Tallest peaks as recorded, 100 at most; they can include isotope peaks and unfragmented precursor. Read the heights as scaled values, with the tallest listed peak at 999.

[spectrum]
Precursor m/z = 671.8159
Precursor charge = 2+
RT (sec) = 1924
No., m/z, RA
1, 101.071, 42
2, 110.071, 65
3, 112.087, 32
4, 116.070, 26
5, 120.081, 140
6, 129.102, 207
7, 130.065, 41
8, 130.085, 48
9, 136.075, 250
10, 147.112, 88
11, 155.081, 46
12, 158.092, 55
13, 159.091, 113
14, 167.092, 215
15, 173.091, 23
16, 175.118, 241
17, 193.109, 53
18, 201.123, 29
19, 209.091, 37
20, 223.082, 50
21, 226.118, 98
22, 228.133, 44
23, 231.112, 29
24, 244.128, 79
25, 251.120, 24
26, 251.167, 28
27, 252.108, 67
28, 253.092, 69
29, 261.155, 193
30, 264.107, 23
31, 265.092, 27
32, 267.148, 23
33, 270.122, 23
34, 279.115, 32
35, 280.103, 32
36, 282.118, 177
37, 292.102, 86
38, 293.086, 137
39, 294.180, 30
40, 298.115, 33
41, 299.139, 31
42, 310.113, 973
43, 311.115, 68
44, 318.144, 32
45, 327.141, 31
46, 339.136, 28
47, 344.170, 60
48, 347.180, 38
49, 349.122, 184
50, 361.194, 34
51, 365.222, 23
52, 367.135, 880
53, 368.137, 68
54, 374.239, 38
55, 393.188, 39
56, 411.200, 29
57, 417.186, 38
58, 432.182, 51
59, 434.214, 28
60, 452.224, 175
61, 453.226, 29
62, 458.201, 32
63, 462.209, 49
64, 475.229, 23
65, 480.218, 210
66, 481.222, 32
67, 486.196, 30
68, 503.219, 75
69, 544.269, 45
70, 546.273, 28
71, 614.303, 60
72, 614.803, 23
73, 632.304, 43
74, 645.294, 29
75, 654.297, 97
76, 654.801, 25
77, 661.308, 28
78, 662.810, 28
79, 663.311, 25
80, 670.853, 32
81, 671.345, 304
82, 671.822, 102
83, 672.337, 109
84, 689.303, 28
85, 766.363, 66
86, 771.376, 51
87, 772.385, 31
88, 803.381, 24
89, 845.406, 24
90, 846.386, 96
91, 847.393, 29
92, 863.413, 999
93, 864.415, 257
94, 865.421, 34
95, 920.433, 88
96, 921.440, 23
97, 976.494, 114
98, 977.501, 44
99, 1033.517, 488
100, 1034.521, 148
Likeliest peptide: DH(+57.02)GLPGYNAWR - 0.75
Measured neutral mass: 1341.617 Da
Annotation: 110.071 immonium H; 112.087 immonium R-NH3; 136.075 immonium Y; 155.081 int. PG; 158.092 y1-NH3+; 159.091 immonium W; 175.118 y1+; 252.108 int. H(+57.02)G; 282.118 a2+; 292.102 b2-H2O+; 310.113 b2+; 311.115 b2+ 13C; 318.144 int. PGY; 339.136 a3+; 344.170 y2-NH3+; 349.122 b3-H2O+; 361.194 y2+; 367.135 b3+; 368.137 b3+ 13C; 452.224 a4+; 453.226 a4+ 13C; 462.209 b4-H2O+; 480.218 b4+; 481.222 b4+ 13C; 503.219 int. PGYNA; 546.273 y4+; 614.303 y10++; 614.803 y10++ 13C; 662.810 p-H2O++; 663.311 p-H2O++ 13C; 689.303 int. PGYNAW; 766.363 y6+; 846.386 y7-NH3+; 847.393 y7-NH3+ 13C; 863.413 y7+; 864.415 y7+ 13C; 865.421 y7+ 13C2; 976.494 y8+; 977.501 y8+ 13C; 1033.517 y9+; 1034.521 y9+ 13C

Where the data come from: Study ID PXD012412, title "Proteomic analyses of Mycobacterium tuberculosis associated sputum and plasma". The study's record names Mycobacterium tuberculosis and Homo sapiens. Conditions of this sample: extract: FASP tryptic digest. The proteins were cleaved with trypsin. Which instrument and fragmentation? Q Exactive and HCD.